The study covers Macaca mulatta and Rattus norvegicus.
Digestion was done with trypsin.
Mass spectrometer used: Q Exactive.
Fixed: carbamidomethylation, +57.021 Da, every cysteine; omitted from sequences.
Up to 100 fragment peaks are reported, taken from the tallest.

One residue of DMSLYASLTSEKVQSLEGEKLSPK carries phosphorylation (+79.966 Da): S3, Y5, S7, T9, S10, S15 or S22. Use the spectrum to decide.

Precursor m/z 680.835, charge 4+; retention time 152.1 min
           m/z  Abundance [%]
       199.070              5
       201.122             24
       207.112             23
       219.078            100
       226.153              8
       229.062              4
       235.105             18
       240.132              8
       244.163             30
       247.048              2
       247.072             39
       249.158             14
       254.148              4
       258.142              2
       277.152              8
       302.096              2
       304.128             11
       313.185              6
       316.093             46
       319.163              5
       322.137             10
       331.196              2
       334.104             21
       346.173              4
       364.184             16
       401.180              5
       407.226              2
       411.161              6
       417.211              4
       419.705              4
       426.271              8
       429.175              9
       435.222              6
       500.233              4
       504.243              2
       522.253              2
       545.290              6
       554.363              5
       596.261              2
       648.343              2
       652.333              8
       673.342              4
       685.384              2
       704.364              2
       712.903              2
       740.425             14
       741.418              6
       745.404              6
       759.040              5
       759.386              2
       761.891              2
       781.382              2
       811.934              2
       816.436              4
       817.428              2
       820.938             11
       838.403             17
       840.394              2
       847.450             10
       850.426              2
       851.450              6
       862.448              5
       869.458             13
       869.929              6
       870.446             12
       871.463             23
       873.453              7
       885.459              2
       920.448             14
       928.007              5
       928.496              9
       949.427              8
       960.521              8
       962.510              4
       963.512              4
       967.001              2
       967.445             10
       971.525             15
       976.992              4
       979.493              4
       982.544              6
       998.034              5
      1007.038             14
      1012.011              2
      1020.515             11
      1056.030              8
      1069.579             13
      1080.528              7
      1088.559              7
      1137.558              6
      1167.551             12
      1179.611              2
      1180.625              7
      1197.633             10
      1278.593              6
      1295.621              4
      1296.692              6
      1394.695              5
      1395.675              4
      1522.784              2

The modified residue is S22: DMSLYASLTSEKVQSLEGEKLS[Phospho]PK. Localization to S22 is in line with y5 at 652.333, y7 at 838.403 and y8 at 967.445; localization to S15 is not. It is S22, and not S10, that fits y7 at 838.403, y8 at 967.445 and y10 at 1167.551. Agreement with y7 at 838.403, y8 at 967.445 and y10 at 1167.551 is found for S22 but not for T9.

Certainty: confident
Peak identities: 219.078 (a2), 316.093 (b3-H2O), 247.072 (b2), 244.163 (y2), 201.122 (SL internal), 207.112 (YA-CO internal), 871.463 (y16-H3PO4^2+), 334.104 (b3), 235.105 (YA internal), 838.403 (y7), 364.184 (SLY internal), 971.525 (y18-H3PO4^2+), 920.448 (y16^2+), 249.158 (LY-CO internal), 740.425 (y7-H3PO4), 1007.038 (y19-H3PO4^2+), 1069.579 (y10-H3PO4), 869.458 (y8-H3PO4), 1167.551 (y10), 820.938 (y15-H3PO4^2+), 304.128 (YAS-H2O internal), 1020.515 (y18^2+), 322.137 (YAS internal), 967.445 (y8), 1197.633 (y11-H3PO4), 429.175 (b4-H2O), 426.271 (y4-H3PO4), 240.132 (EK-H2O internal), 277.152 (LY internal), 652.333 (y5), 226.153 (y2-H2O), 949.427 (y8-H2O), 1056.030 (y19^2+), 1088.559 (y20-H3PO4^2+), 1080.528 (y9), 1137.558 (y20^2+), 1296.692 (y12-H3PO4), 313.185 (y3-H3PO4), 411.161 (y3), 435.222 (SLYA internal), 869.929 (y15^2+), 1278.593 (y11-NH3), 982.544 (y9-H3PO4), 928.007 (y17-H3PO4^2+), 554.363 (y5-H3PO4), 1394.695 (y12), 1295.621 (y11), 346.173 (SLY-H2O internal), 229.062 (b2-H2O), 976.992 (y17^2+), 419.705 (y7^2+), 1522.784 (y13), 258.142 (EK internal), 704.364 (y19^3+), 761.891 (y13^2+), 1012.011 (y18-NH3^2+), 781.382 (y6), 712.903 (y13-H3PO4^2+)